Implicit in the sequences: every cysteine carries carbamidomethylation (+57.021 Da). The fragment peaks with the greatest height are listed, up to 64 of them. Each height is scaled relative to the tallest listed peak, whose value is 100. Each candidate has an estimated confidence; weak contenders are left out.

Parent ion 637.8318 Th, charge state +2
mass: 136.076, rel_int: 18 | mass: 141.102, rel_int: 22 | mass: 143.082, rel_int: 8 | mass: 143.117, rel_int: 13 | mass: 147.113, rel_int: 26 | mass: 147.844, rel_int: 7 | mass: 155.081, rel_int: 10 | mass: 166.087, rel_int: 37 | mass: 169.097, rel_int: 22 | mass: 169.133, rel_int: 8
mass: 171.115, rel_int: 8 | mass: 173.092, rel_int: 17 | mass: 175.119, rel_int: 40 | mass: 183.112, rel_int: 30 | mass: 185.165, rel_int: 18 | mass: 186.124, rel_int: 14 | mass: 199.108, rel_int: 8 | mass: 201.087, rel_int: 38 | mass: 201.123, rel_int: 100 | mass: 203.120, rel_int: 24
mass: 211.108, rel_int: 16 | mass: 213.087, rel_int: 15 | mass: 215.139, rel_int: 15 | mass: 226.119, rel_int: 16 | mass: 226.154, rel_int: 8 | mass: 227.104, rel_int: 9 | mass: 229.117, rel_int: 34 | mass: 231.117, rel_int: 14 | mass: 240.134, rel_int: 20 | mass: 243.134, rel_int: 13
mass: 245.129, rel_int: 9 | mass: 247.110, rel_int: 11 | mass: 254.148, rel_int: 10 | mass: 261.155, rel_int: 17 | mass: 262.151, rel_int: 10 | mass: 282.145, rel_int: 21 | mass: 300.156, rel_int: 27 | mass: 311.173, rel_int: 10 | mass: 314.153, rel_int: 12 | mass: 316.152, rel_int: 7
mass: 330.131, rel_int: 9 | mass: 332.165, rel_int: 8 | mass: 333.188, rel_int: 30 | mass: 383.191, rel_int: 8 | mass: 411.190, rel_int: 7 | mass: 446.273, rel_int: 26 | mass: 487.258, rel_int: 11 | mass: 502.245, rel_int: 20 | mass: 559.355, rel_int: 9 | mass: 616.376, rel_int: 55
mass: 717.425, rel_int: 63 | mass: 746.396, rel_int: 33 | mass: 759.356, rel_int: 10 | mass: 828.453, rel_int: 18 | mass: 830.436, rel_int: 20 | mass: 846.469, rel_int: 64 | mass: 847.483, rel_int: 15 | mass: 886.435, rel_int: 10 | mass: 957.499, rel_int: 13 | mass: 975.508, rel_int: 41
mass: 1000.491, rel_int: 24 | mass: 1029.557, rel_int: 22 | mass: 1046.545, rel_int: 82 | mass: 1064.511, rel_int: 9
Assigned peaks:
ion	m/z
y1 +R	175.119
y2 +S	262.151
y3 +A	333.188
y4 +I	446.273
y5 +L	559.355
y6 +G	616.376
y7 +T	717.425
y8 +E	846.469
y9 +E	975.508
y10 +A	1046.545
b2 +EV	229.117
b3 +A	300.156
y8-H2O	828.453
y9-H2O	957.499
b2-H2O	211.108
b3-H2O	282.145
b4-H2O	411.190
a2	201.123
int(AE-CO)	173.092
int(AE)	201.087
int(AEE)	330.131
Best match: EVAEETGLIASR
Confidence in the match: 99%
Mods: none; Chemical formula: C53H91N15O21; Theoretical neutral mass: 1273.6514 Da; Precursor mass error: -1.8 ppm; Matched intensity: 53%; From protein: dATP pyrophosphohydrolase protein (ntpA, Q1LRG0); Residues: 63-74; Protein's organism: Cupriavidus metallidurans; Observed mass: 1273.649 Da

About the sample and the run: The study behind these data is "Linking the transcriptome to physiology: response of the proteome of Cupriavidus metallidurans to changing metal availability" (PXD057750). Sample species: Cupriavidus metallidurans CH34. Conditions of this sample: medium: Tris-buffered mineral salt medium with sodium gluconate. Proteins were cut into peptides with trypsin. Tandem mass spectra were obtained on Orbitrap Exploris 480 by means of HCD fragmentation.